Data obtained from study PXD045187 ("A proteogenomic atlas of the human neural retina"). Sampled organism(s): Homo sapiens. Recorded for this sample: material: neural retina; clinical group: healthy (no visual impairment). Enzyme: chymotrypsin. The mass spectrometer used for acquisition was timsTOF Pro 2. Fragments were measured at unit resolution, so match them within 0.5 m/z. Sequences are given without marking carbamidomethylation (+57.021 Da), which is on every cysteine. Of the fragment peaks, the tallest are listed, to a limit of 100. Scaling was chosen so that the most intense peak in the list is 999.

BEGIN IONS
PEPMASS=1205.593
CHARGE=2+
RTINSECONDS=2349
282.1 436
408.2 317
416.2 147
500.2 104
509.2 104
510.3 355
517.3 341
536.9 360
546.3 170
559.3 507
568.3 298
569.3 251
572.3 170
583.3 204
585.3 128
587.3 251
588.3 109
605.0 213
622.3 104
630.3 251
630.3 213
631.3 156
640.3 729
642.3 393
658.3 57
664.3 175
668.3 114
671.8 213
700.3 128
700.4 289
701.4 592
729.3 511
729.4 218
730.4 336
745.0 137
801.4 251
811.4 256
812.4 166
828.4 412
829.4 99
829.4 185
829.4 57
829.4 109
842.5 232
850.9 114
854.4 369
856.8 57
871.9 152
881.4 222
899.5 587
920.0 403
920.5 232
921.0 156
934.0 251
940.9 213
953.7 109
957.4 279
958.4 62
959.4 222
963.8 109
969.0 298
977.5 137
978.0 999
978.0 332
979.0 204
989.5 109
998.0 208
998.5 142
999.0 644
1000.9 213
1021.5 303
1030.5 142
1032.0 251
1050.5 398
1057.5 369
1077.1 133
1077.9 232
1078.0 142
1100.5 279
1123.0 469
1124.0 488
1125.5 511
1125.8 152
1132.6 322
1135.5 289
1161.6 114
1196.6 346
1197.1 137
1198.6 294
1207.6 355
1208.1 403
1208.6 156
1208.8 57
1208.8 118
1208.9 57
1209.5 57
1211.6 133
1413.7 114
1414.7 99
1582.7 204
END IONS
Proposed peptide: AASGEELAVAVAERVQEKDSGFF, secure, 99%
Modifications: none; Elemental formula: C105H164N28O37; Theoretical neutral mass: 2409.1812 Da; Backbone bonds with an ion: 11 of 22; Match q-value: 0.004; Protein match: Retinaldehyde-binding protein 1 (RLBP1, P12271); Termini: one end was not made by the enzyme
Peak assignments:
416.2  b5
517.3  a6
572.3  y5
630.3  a7
640.3  b7-H2O
658.3  b7
700.4  y6
701.4  a8
729.3  b8
811.4  y7-H2O or b9-NH3
828.4  b9
881.4  b10-H2O
899.5  b10
920.0  b18++
957.4  y8
958.4  y8 isotope
998.0  y18++
998.5  b11
1123.0  b22++
1196.6  parent-H2O++
1198.6  b13
1582.7  y14